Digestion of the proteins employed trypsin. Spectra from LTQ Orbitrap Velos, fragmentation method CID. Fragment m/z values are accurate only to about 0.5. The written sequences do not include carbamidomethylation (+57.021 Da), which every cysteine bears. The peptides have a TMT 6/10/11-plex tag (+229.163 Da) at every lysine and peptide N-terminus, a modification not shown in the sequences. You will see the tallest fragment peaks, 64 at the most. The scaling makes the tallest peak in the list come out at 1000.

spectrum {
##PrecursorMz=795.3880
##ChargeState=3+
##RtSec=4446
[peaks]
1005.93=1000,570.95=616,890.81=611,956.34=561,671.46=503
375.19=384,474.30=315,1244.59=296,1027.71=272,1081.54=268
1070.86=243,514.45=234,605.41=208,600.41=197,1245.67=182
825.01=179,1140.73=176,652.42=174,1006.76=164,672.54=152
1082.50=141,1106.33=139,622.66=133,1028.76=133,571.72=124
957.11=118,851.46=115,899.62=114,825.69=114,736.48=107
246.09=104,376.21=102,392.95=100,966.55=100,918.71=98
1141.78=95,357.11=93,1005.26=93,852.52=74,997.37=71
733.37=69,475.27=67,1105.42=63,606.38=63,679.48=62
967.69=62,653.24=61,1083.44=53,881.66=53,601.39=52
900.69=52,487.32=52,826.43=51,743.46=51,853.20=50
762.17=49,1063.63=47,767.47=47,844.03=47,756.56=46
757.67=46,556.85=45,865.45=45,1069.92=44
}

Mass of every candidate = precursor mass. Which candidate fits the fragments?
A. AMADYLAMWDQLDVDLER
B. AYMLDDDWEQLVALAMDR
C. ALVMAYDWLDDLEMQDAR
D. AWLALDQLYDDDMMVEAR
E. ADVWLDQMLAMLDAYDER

Answer: D

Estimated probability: 99%
Annotation: 246.09 y2 | 375.19 y3 | 474.30 y4 | 605.41 y5 | 736.48 y6 | 851.46 y7 | 966.55 y8 | 1081.54 y9 | 1244.59 y10 | 622.66 y10²⁺ | 679.48 y11²⁺ | 743.46 y12²⁺ | 487.32 b2 | 600.41 b3 | 671.46 b4 | 392.95 b5²⁺ | 899.62 b6 | 1027.71 b7 | 514.45 b7²⁺ | 1140.73 b8 | 570.95 b8²⁺ | 652.42 b9²⁺ | 767.47 b11²⁺ | 825.01 b12²⁺ | 890.81 b13²⁺ | 956.34 b14²⁺ | 1005.93 b15²⁺ | 756.56 a5 | 376.21 y3+i | 475.27 y4+i | 601.39 b3+i | 606.38 y5+i | 672.54 b4+i | 852.52 y7+i | 900.69 b6+i | 967.69 y8+i | 1028.76 b7+i | 1082.50 y9+i | 1141.78 b8+i | 1245.67 y10+i